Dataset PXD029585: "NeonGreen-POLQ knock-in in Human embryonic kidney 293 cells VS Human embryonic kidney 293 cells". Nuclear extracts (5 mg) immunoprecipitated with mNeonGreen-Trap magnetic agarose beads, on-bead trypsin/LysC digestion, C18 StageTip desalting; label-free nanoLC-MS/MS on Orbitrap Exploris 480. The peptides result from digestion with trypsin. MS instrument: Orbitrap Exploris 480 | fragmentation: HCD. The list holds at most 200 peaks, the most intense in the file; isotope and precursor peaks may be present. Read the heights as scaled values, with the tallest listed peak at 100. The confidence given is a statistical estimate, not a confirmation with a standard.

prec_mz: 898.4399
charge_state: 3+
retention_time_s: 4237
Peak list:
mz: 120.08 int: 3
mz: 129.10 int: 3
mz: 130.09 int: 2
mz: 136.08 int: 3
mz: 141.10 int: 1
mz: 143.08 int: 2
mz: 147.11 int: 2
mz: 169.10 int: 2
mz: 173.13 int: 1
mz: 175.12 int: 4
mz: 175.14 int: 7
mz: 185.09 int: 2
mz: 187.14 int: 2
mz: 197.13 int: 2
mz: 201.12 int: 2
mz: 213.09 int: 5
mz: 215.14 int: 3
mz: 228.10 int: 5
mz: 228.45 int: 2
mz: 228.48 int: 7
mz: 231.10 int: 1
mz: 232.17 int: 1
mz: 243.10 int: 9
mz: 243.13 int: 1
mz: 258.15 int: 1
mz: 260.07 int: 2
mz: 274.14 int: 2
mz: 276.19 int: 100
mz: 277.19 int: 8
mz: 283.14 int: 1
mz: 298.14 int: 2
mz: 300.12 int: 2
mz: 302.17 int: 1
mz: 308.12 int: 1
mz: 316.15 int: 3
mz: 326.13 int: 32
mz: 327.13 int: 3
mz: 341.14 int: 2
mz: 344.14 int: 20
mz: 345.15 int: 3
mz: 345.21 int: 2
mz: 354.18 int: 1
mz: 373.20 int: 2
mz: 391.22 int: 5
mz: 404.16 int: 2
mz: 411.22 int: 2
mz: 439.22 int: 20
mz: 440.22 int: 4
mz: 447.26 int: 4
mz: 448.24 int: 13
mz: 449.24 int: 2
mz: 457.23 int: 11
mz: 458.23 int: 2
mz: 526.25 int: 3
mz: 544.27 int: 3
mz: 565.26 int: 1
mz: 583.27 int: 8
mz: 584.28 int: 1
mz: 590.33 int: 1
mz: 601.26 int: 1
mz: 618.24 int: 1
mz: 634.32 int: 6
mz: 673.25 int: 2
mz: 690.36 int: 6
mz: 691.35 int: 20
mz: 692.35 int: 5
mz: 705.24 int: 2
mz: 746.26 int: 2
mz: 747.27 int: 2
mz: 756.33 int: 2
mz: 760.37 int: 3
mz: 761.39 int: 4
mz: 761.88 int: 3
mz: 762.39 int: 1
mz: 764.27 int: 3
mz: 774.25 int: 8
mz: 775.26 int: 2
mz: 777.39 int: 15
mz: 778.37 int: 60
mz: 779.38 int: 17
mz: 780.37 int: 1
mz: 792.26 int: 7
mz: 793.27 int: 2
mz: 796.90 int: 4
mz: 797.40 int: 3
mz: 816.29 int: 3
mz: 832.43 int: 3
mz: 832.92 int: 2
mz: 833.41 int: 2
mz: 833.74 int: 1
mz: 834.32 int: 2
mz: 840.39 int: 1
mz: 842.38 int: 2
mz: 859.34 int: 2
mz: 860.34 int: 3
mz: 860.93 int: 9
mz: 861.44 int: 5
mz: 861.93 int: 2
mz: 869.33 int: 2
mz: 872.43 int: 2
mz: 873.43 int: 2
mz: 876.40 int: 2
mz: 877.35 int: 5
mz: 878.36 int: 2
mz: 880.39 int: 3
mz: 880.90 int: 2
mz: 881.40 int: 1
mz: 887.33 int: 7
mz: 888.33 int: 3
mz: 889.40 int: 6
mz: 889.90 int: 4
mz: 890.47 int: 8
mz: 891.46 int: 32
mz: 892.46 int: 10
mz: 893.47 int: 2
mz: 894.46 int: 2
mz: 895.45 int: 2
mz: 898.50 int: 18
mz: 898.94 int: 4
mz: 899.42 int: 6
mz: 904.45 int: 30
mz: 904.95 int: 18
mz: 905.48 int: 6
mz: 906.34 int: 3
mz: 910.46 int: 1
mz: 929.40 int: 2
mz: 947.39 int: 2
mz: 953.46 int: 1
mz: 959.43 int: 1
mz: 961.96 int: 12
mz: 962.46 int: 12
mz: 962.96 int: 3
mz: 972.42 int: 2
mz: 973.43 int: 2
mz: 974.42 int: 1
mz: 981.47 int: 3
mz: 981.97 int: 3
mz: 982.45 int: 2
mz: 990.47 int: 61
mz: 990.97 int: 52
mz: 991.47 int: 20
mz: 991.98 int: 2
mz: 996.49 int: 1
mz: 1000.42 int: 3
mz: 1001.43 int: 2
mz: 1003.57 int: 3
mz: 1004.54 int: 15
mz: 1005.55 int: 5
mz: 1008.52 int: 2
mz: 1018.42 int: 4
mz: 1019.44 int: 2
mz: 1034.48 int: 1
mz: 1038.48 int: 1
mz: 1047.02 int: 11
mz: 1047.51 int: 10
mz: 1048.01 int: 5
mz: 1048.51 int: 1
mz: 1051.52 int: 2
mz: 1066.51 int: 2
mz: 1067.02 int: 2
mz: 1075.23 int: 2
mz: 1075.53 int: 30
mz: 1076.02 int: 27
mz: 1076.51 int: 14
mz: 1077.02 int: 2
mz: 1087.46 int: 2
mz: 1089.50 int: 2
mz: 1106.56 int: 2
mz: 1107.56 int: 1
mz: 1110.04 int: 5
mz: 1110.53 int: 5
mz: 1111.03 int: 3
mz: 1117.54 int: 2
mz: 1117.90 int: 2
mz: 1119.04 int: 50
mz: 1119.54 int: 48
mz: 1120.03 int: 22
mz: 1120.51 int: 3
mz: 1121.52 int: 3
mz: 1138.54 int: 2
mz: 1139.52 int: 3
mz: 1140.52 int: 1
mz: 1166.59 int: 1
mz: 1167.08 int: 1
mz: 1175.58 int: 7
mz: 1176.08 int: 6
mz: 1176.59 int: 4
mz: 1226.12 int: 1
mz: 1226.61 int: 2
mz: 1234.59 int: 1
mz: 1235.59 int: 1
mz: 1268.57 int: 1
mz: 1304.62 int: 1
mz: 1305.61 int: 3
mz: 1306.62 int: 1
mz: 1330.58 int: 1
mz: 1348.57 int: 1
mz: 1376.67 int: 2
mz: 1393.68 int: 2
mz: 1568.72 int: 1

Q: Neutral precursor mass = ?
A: With 1.00728 as the proton mass, (m/z − 1.00728) × 3 = 2692.298 Da.

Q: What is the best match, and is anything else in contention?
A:
#1 [Acetyl]-AETLSGLGDSGAAGAAALSSASSETGTRR | near certain

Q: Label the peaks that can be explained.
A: 990.47 y22^2+; 990.97 y22^2+ 13C; 1119.04 y25^2+; 1119.54 y25^2+ 13C; 326.13 b3-18; 904.45 y20^2+; 1075.53 y24^2+; 1076.02 y24^2+ 13C; 1120.03 y25^2+ 13C2; 344.14 b3; 439.22 b4-18; 991.47 y22^2+ 13C2; 904.95 y20^2+ 13C; 1076.51 y24^2+ 13C2; 961.96 y21^2+; 962.46 y21^2+ 13C; 1047.02 y23^2+; 457.23 b4; 1047.51 y23^2+ 13C; 243.10 b2; 860.93 y19^2+; 583.27 b6-18; 1175.58 y26^2+; 1176.08 y26^2+ 13C; 1110.53 y25-17^2+; 1048.01 y23^2+ 13C2; 213.09 ET-18 internal; 1110.04 y25-18^2+; 761.39 y16^2+; 1176.59 y26^2+ 13C2; 440.22 b4-18 13C; 175.12 y1; 796.90 y17^2+; 215.14 TL internal; 327.13 b3-18 13C; 962.96 y21^2+ 13C2; 981.47 y22-18^2+; 1111.03 y25-17^2+ 13C; 526.25 y10^2+; 981.97 y22-18^2+ 13C; 1305.61 y13-17; 345.15 b3 13C; 544.27 b5; 797.40 y17^2+ 13C; 316.15 a3; 832.43 y18^2+; 991.98 y22^2+ 13C3; 1051.52 y10; 458.23 b4 13C; 1067.02 y24-18^2+ 13C; 1077.02 y24^2+ 13C3; 876.40 y8-17; 187.14 TL-28 internal; 1393.68 y14; 201.12 LS internal; 143.08 AA internal; 197.13 TL-18 internal; 895.45 y20-18^2+; 1066.51 y24-18^2+; 973.43 b10; 1226.61 y27^2+ 13C; 1376.67 y14-17; 1138.54 y11; 1235.59 y12-17 13C; 1306.62 y13-17 13C; 302.17 TLS internal; 231.10 ET internal; 1034.48 y10-17; 1234.59 y12-17; 258.15 LSG internal; 1226.12 y27^2+; 953.46 y21-17^2+; 1167.08 y26-17^2+; 590.33 y5; 173.13 LS-28 internal; 1166.59 y26-18^2+; 1048.51 y23^2+ 13C3